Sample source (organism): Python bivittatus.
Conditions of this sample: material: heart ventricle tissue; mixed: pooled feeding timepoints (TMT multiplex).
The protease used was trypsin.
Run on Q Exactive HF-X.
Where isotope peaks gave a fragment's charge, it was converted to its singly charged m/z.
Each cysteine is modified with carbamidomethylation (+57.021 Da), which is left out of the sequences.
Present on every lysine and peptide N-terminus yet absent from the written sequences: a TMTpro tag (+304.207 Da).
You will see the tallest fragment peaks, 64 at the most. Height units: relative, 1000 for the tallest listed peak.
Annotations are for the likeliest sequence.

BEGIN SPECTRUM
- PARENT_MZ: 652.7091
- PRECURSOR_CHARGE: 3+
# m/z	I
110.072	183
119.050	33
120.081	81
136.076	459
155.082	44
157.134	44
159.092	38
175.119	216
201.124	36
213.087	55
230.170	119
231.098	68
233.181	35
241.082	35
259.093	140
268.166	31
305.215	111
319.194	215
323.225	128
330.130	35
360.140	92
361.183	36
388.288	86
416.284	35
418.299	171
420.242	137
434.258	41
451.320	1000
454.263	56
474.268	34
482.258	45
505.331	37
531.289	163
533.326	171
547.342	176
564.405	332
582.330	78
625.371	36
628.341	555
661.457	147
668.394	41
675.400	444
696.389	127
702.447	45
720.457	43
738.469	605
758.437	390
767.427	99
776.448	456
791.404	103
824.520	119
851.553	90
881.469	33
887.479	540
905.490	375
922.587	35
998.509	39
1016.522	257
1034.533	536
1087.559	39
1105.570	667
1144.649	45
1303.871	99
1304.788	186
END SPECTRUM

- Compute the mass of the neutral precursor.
  The m/z less the proton mass (1.00728), all multiplied by 3, is 1955.105 Da.

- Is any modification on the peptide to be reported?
  None to report.

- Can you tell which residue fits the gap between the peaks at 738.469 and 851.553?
  They sit 113.084 apart, and that matches leucine or isoleucine (L/I) (residue mass 113.084).

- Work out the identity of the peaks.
  201.12 = IS internal, 213.09 = TE-H2O internal, 231.10 = TE internal, 241.08 = EE-H2O internal, 259.09 = EE internal, 305.22 = cleaved tag, 330.13 = EEA internal, 360.14 = TEE internal, 418.30 = b1, 451.32 = y1, 547.34 = b2, 564.41 = y2, 582.33 = y8-NH3++, 675.40 = b3, 696.39 = y10-H2O++, 720.46 = y4-H2O, 738.47 = y4, 758.44 = b4-H2O, 776.45 = b4, 851.55 = y5, 887.48 = b5-H2O, 905.49 = b5, 922.59 = y6, 1016.52 = b6-H2O, 1034.53 = b6, 1087.56 = b7-H2O, 1105.57 = b7

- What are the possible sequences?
  LEQTEEAISSLK [99%]

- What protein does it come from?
  A-kinase anchor protein 12 isoform X1 (AKAP12, A0A9F3QTQ0), residues 2187 to 2198.

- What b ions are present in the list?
  b1, b2, b3, b4, b5, b6 and b7.

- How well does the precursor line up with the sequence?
  From the calculated m/z, 652.7097, an error of -0.9 ppm follows.

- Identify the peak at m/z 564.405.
  What appears at m/z 564.405 is y2, namely the last 2 residues (LK), charge 1+.